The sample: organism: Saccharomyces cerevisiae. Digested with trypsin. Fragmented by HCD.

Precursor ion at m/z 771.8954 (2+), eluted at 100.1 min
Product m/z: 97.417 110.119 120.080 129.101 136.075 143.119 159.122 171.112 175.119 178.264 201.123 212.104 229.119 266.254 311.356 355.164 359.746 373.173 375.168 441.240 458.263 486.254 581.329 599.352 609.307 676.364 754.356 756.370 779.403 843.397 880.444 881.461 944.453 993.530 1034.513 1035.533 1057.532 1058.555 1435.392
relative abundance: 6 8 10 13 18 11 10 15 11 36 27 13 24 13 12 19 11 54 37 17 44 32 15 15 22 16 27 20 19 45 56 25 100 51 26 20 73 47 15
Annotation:
ion	m/z
y1	175.119
y5	609.307
y6	756.370
y7	843.397
y8	944.453
y9	1057.532
b2	171.112
b4	373.173
b5	486.254
b10	1035.533
y7-CH4SO	779.403
y9-CH4SO	993.530
b4-H2O	355.164
b6-H2O	581.329
a2	143.119
a5	458.263
DI-CO internal	201.123
DI internal	229.119
imm(F)	120.080
Proposed sequence: LGSDILTSFTM[+15.9949]VSR, probability 99%
PTMs: oxidation on M11
Chemical formula: C66H111N17O23S
Error: +0.2 ppm
Explained intensity: 59%
Neutral mass: 1541.776 Da
Residues the ladder does not order: L1-G2, S3-D4, M11-S13